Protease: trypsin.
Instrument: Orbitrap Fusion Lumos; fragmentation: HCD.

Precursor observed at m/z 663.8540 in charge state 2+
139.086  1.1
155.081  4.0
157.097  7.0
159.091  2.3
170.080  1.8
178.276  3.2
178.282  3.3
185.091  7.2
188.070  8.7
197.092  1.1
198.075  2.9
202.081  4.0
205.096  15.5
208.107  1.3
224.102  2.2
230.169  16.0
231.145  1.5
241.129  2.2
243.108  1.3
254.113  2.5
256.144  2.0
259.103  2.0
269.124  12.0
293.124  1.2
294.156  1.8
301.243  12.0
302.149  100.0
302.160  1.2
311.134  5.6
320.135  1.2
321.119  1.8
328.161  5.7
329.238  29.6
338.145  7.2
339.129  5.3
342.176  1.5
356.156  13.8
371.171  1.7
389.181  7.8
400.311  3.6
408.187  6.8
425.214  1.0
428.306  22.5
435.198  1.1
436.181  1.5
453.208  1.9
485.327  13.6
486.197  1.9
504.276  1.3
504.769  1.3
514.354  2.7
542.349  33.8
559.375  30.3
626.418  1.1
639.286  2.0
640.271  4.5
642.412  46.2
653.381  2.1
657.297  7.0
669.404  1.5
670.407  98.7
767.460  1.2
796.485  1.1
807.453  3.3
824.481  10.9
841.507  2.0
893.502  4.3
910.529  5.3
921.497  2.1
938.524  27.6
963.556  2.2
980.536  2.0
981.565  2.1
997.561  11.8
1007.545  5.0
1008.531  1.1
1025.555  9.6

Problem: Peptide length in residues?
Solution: It has 11 residues.

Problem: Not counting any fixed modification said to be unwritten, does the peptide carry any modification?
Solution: Yes, a TMT 6/10/11-plex tag on the N-terminus.

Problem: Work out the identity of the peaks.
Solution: 205.096 = y(1) | 302.149 = y(2) | 389.181 = y(3) | 657.297 = y(6) | 329.238 = b(1) | 428.306 = b(2) | 485.327 = b(3) | 542.349 = b(4) | 670.407 = b(5) | 767.460 = b(6) | 824.481 = b(7) | 938.524 = b(8) | 1025.555 = b(9) | 371.171 = y(3)-H2O | 486.197 = y(4)-NH3 | 639.286 = y(6)-H2O | 640.271 = y(6)-NH3 | 653.381 = b(5)-NH3 | 807.453 = b(7)-NH3 | 921.497 = b(8)-NH3 | 1007.545 = b(9)-H2O | 1008.531 = b(9)-NH3 | 301.243 = a(1) | 400.311 = a(2) | 514.354 = a(4) | 642.412 = a(5) | 796.485 = a(7) | 910.529 = a(8) | 997.561 = a(9) | 155.081 = int(PG) | 157.097 = int(VG) | 185.091 = int(SP) | 202.081 = int(NS) | 243.108 = int(GGQ) | 259.103 = int(GNS) | 269.124 = int(PGN) | 342.176 = int(VGGQ) | 356.156 = int(PGNS) | 453.208 = int(PGNSP) | 159.091 = imm. W | 230.169 = cleaved tag

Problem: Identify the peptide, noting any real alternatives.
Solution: [TMT6plex]-VVGGQPGNSPW (confident)

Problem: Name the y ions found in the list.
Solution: y1, y2, y3 and y6.

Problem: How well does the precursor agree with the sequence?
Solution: Against the calculated m/z of 663.8538, the error is +0.3 ppm.

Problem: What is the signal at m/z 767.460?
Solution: Assignment for m/z 767.460: b(6), i.e. the first 6 residues (VVGGQP), charge 1+.

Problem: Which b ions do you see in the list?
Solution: b1, b2, b3, b4, b5, b6, b7, b8 and b9.